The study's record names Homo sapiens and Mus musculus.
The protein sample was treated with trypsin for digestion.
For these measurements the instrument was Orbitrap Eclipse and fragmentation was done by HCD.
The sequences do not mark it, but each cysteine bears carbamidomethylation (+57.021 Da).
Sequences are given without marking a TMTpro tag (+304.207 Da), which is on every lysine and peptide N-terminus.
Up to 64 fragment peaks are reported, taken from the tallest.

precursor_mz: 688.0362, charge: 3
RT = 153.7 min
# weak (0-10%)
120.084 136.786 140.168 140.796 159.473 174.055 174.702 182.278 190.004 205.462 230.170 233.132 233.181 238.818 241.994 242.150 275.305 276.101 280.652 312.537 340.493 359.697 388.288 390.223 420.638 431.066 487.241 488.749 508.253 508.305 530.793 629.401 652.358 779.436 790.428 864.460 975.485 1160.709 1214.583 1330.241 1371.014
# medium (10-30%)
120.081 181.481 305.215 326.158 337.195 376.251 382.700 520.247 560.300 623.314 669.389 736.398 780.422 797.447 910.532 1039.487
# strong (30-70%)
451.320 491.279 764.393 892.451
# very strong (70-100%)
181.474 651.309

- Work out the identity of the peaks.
  451.320 (y1 +K) | 669.389 (y2 +W[Dioxidation]) | 797.447 (y3 +Q) | 910.532 (y4 +L) | 376.251 (b1 +A) | 491.279 (b2 +D) | 651.309 (b3 +C) | 764.393 (b4 +L) | 892.451 (b5 +Q) | 1039.487 (b6 +M[Oxidation]) | 652.358 (y2-NH3) | 779.436 (y3-H2O) | 780.422 (y3-NH3) | 975.485 (b6-CH4SO) | 623.314 (a3) | 736.398 (a4) | 864.460 (a5) | 242.150 (int(LQ)) | 276.101 (int(QM[Oxidation])) | 305.215 (cleaved tag)

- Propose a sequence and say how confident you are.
  ADCLQM[Oxidation]ILQW[Dioxidation]K, 90%

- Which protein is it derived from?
  Ankyrin repeat and IBR domain-containing protein 1 (Ankib1, Q6ZPS6, Mus musculus), residues 115 to 125.

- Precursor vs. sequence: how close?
  Against the calculated m/z of 688.0367, the error is -0.8 ppm.

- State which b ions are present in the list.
  b1, b2, b3, b4, b5 and b6.

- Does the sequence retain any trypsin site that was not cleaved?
  Missed sites: 0.